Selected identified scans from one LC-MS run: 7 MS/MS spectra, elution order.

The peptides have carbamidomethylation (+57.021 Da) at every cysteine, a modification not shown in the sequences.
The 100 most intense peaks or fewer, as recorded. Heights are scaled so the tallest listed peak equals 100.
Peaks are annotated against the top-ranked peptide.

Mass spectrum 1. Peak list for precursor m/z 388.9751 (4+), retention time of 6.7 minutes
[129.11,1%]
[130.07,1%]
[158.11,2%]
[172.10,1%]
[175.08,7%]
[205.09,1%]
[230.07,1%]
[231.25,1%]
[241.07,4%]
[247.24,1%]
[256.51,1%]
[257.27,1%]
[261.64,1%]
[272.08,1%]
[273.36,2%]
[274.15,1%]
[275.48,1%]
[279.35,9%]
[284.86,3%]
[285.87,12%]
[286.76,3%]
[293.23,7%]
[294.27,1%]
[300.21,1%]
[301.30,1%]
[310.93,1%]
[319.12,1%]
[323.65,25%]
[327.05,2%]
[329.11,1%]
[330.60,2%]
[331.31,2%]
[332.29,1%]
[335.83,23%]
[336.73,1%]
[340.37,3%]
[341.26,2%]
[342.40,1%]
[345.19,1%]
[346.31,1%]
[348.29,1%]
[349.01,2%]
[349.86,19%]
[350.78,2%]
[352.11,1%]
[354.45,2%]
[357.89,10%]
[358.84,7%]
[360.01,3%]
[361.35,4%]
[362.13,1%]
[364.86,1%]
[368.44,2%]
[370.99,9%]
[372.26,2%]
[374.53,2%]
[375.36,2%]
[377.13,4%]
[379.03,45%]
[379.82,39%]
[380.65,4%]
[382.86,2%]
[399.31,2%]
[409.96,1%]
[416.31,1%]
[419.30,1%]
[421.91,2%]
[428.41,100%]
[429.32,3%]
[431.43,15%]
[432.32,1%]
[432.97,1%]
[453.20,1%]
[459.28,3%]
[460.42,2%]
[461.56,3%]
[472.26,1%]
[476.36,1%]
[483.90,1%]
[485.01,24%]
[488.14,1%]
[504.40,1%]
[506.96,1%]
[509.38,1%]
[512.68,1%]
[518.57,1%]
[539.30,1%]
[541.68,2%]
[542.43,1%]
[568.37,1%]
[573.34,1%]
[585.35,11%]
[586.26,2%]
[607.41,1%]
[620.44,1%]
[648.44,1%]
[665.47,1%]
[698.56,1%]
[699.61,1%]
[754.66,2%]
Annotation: 379.03 y7++, 428.41 y8++ +V, 285.87 y8+++, 485.01 y9++ +I, 323.65 y9+++, 541.68 y10++ +I, 585.35 b6, 293.23 b6++, 349.86 b7++ +I, 586.26 b6 iso1
Candidates, best first:
#1 GNKGDIIVARPSPTK: 98%

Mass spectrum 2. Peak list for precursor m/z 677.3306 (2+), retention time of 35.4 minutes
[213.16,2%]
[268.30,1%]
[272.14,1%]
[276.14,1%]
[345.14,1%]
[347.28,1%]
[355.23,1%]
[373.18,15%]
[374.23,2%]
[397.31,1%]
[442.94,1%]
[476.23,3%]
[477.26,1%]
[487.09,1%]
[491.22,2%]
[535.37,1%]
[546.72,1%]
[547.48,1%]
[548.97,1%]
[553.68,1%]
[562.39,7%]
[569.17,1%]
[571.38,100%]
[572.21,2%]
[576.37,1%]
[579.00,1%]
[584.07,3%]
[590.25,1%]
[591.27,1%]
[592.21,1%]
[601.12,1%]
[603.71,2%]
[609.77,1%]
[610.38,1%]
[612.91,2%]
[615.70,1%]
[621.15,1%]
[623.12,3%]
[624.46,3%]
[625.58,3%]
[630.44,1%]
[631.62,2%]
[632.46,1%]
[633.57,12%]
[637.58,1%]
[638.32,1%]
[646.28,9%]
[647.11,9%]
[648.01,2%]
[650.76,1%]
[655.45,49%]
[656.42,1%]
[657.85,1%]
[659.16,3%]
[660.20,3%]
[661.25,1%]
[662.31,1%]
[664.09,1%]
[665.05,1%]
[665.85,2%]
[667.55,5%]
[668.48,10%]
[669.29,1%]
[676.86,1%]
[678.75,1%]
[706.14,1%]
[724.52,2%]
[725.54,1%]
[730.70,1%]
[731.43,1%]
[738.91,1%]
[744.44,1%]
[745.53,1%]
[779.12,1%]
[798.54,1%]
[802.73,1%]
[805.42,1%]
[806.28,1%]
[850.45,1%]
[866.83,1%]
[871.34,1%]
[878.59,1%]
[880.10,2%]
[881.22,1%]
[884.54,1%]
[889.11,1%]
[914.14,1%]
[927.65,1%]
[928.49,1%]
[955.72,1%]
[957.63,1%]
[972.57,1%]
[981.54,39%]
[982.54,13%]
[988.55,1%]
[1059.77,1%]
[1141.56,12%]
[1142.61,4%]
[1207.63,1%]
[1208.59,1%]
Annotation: 476.23 y4, 623.12 y5 +F, 981.54 y8 +PCT, 491.22 y8++, 1141.56 y9 +C, 571.38 y9++, 213.16 b2 +LV, 373.18 b3 +C, 562.39 y9-H2O++, 668.48 precursor-H2O++, 374.23 b3 iso1, 477.26 y4 iso1, 982.54 y8 iso1, 1142.61 y9 iso1
Candidates, best first:
#1 LVCPCTFSLEK: 99%

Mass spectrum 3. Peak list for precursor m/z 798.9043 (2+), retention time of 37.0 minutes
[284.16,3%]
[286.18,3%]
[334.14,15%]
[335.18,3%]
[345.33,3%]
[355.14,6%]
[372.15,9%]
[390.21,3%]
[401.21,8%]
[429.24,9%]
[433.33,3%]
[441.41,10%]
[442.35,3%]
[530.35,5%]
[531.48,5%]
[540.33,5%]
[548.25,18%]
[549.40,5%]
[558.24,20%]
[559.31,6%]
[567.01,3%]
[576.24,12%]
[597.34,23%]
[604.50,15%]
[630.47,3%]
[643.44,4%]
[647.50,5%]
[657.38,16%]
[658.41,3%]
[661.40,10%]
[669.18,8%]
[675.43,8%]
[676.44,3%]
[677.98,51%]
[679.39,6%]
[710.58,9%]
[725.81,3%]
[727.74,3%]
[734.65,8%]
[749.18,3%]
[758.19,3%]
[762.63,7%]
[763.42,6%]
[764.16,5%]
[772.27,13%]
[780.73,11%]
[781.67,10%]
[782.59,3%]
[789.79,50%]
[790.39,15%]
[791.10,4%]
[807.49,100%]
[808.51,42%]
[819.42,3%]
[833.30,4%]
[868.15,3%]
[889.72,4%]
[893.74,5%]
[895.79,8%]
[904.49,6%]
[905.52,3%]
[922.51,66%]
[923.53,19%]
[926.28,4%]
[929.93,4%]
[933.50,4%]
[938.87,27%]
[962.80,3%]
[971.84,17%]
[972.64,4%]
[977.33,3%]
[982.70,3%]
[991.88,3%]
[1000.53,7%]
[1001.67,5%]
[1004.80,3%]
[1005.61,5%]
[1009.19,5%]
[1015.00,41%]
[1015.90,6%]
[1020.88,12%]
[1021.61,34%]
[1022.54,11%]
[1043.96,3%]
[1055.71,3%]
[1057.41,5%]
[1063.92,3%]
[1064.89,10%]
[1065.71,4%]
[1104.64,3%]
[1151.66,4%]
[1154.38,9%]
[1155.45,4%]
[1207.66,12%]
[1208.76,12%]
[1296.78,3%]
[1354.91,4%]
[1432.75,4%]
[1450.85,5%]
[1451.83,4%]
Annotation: 284.16 y2 +HK, 355.14 y3 +A, 540.33 y5 +GQ, 597.34 y6 +G, 710.58 y7 +L, 807.49 y8 +P, 922.51 y9 +D, 1021.61 y10 +V, 1207.66 y12 +GE, 604.50 y12++, 677.98 y13++ +F, 734.65 y14++ +L, 390.21 b3 +ELF, 576.24 b5 +GE, 675.43 b6 +V, 1000.53 b9 +DPL, 904.49 y9-H2O, 372.15 b3-H2O, 429.24 b4-H2O, 558.24 b5-H2O, 657.38 b6-H2O, 1432.75 b14-H2O, 548.25 a5, 789.79 precursor-H2O++, 658.41 b6-H2O iso1, 676.44 b6 iso1, 808.51 y8 iso1, 923.53 y9 iso1, 1001.67 b9 iso1, 1022.54 y10 iso1, 1208.76 y12 iso1
Candidates, best first:
#1 ELFGEVDPLGGQAHK: 99%

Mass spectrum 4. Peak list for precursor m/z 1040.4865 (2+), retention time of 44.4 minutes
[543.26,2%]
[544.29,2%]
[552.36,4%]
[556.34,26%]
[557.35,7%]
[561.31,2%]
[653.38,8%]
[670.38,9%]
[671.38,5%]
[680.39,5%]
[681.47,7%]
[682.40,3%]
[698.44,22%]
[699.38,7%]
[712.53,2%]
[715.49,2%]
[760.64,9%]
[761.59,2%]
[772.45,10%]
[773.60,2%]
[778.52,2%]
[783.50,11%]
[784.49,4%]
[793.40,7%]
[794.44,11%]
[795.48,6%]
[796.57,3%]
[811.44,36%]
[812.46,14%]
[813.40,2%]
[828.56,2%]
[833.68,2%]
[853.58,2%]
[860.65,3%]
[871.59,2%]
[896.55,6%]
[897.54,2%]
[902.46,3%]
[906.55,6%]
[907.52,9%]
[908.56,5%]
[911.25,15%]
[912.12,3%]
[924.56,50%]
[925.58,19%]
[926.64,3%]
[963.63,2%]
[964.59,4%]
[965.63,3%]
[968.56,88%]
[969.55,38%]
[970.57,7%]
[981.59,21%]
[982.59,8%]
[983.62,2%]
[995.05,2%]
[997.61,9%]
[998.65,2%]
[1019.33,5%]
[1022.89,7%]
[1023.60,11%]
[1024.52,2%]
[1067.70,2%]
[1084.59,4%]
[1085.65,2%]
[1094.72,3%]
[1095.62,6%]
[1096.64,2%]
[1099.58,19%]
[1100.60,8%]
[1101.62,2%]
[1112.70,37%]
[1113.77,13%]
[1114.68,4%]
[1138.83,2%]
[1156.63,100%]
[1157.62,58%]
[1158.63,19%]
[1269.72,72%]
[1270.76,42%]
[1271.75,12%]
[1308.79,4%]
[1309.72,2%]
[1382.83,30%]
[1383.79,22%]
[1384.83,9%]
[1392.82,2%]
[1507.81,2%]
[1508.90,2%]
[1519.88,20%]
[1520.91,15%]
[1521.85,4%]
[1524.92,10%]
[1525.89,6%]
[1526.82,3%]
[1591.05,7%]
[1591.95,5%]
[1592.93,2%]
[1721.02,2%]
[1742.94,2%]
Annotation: 556.34 y4, 671.38 y5 +D, 772.45 y6 +T, 871.59 y7 +V, 968.56 y8 +P, 1099.58 y9 +M, 1156.63 y10 +G, 1269.72 y11 +L, 1382.83 y12 +L, 1519.88 y13 +H, 760.64 y13++, 860.65 y15++ +EA, 911.25 y16++ +T, 561.31 b5, 698.44 b6 +H, 811.44 b7 +L, 924.56 b8 +L, 981.59 b9 +G, 1112.70 b10 +M, 1308.79 b12 +PV, 1524.92 b14 +TD, 1742.94 b16 +SM, 653.38 y5-H2O, 543.26 b5-H2O, 680.39 b6-H2O, 793.40 b7-H2O, 794.44 b7-NH3, 906.55 b8-H2O, 907.52 b8-NH3, 963.63 b9-H2O, 1094.72 b10-H2O, 670.38 a6, 783.50 a7, 896.55 a8, 1084.59 a10, 557.35 y4 iso1, 699.38 b6 iso1, 773.60 y6 iso1, 795.48 b7-NH3 iso1, 812.46 b7 iso1, 908.56 b8-NH3 iso1, 925.58 b8 iso1, 969.55 y8 iso1, 982.59 b9 iso1, 1100.60 y9 iso1, 1113.77 b10 iso1, 1157.62 y10 iso1, 1270.76 y11 iso1, 1309.72 b12 iso1, 1383.79 y12 iso1, 1520.91 y13 iso1, 1525.89 b14 iso1
Candidates, best first:
#1 CVTEAHLLGMPVTDSMYR: 99%

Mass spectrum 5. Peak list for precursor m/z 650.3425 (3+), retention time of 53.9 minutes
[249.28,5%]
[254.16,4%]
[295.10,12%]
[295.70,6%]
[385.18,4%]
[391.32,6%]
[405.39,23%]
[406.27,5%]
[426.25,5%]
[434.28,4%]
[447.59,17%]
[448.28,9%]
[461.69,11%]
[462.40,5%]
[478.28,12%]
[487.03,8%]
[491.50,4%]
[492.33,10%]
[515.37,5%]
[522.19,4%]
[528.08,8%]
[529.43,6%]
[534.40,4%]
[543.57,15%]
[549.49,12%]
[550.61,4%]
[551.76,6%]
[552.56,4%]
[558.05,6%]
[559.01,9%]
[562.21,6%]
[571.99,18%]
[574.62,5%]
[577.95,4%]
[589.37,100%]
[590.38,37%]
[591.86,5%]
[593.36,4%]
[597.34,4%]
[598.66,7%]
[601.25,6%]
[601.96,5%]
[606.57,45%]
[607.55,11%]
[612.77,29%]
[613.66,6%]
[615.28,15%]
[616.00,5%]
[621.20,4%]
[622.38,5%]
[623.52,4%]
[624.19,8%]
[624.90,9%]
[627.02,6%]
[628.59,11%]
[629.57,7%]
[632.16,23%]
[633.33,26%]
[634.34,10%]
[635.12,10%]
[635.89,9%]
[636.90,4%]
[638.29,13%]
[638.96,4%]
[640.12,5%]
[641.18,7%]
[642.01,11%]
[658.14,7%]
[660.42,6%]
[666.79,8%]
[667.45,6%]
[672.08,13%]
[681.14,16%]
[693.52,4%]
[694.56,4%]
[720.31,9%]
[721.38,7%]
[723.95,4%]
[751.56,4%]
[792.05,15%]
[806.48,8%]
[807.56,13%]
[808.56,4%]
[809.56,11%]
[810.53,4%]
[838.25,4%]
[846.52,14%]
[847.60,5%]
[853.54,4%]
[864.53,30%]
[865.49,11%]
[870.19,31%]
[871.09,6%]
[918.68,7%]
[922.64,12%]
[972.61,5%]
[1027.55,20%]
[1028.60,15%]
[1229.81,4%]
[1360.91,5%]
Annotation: 492.33 y4, 589.37 y5 +P, 807.56 y7 +SM, 864.53 y8 +G, 1027.55 y9 +Y, 792.05 y14++, 870.19 y16++ +GV, 918.68 y17++ +P, 612.77 y17+++, 809.56 b8, 405.39 b8++, 922.64 b9 +I, 461.69 b9++, 543.57 b10++ +Y, 571.99 b11++ +G, 1229.81 b12 +S, 615.28 b12++, 1360.91 b13 +M, 681.14 b13++, 846.52 y8-H2O, 606.57 b12-H2O++, 672.08 b13-H2O++, 720.31 y6 or b14-H2O++, 590.38 y5 iso1, 808.56 y7 iso1, 810.53 b8 iso1, 847.60 y8-H2O iso1, 865.49 y8 iso1, 1028.60 y9 iso1
Candidates, best first:
#1 LPGVAAHYIYGSMPFAVR: 99%

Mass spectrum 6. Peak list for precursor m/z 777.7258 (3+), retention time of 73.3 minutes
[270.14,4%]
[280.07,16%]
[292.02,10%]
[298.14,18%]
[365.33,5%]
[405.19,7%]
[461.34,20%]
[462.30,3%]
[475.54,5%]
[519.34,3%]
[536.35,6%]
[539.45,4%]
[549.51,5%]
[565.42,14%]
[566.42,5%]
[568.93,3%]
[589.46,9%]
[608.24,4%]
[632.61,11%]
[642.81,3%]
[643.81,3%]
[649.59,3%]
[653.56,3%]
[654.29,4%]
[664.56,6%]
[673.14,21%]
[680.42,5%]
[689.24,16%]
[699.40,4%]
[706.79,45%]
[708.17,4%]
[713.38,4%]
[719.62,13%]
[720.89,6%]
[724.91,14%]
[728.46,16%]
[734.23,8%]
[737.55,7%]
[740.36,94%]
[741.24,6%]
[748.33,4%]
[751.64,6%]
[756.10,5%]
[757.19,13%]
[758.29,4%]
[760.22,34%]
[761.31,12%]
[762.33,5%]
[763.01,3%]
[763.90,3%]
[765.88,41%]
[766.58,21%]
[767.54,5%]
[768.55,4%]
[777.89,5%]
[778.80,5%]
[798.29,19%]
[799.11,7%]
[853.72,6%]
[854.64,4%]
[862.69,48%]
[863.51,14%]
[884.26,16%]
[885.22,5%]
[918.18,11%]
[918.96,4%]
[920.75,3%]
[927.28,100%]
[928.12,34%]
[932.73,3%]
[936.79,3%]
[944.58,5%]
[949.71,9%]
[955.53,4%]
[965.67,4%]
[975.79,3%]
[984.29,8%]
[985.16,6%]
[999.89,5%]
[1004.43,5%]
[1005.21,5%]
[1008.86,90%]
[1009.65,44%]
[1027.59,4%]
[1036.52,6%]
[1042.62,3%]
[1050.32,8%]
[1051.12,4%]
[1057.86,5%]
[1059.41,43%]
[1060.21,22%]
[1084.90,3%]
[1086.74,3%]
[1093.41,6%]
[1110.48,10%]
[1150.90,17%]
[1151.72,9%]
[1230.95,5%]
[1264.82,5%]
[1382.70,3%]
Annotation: 365.33 y3 +FAK, 565.42 y5 +AE, 949.71 y8 +RLD, 589.46 y10++ +LD, 653.56 y11++ +K, 689.24 y12++ +A, 798.29 y14++ +FA, 862.69 y15++ +E, 927.28 y16++ +E, 1008.86 y17++ +Y, 1059.41 y18++ +T, 706.79 y18+++, 740.36 y19+++ +T, 608.24 b5, 955.53 b8 +EFA, 1382.70 b12, 984.29 b17++, 918.18 y16-H2O++, 1050.32 y18-H2O++, 298.14 b3-H2O, 461.34 b4-H2O, 884.26 b7 or b15++, 462.30 b4-H2O iso1, 566.42 y5 iso1
Candidates, best first:
#1 (ac)-ATTYEEFAAKLDRLDAEFAK: 90%

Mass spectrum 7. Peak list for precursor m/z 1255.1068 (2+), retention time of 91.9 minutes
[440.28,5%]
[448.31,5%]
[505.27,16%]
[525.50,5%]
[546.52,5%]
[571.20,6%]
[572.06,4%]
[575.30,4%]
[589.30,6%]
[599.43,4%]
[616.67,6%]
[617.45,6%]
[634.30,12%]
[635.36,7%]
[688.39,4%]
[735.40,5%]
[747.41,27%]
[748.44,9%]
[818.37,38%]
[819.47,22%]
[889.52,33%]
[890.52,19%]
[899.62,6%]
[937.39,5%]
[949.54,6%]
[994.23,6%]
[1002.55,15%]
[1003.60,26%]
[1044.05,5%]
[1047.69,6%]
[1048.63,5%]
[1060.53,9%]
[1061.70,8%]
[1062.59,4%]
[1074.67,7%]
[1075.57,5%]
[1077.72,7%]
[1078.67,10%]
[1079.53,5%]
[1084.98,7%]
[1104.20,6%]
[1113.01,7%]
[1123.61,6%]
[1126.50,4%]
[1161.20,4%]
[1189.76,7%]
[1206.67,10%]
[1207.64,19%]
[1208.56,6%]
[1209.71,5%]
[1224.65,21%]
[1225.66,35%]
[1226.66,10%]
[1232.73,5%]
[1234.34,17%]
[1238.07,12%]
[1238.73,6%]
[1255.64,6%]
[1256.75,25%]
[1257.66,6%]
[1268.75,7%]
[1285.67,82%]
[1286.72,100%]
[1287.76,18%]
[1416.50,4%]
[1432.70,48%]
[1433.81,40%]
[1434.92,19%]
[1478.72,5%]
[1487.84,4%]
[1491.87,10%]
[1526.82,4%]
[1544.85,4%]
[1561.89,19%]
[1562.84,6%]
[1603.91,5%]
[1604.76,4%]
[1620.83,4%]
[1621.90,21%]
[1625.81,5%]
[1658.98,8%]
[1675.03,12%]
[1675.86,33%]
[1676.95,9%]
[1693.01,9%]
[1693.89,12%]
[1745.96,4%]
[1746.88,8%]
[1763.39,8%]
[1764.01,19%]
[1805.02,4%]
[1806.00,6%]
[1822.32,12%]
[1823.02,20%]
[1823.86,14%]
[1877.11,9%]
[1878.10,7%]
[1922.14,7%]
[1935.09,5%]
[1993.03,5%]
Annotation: 448.31 y4, 505.27 y5 +G, 634.30 y6 +E, 747.41 y7 +L, 818.37 y8 +A, 889.52 y9 +A, 1002.55 y10 +L, 1285.67 y13 +PDA, 1432.70 y14 +F, 1675.03 y16 +NQ, 589.30 b6, 688.39 b7 +V, 949.54 b9 +FN, 1224.65 b11 +QF, 1620.83 b15, 571.20 b6-H2O, 1060.53 b10-NH3, 1206.67 b11-H2O, 1207.64 b11-NH3, 1603.91 b15-NH3, 1745.96 b17-NH3, 748.44 y7 iso1, 819.47 y8 iso1, 890.52 y9 iso1, 1208.56 b11-NH3 iso1, 1433.81 y14 iso1, 1604.76 b15-NH3 iso1
Candidates, best first:
#1 DVAMTAVFNQFPDALAALEGSEGR: 99%

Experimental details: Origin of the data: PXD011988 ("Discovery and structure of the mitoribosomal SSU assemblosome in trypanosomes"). The sample analysed here came from Trypanosoma brucei brucei TREU927. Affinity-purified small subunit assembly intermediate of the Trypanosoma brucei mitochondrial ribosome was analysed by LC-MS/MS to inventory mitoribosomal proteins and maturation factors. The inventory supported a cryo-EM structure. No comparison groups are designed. Sample details: strain: TREU927; material: affinity-purified mitoribosomal small subunit assembly intermediate. Protein digestion was performed with trypsin. Measurements were performed with LTQ Orbitrap Elite as the instrument. Expect fragment mass errors of up to 0.5 m/z.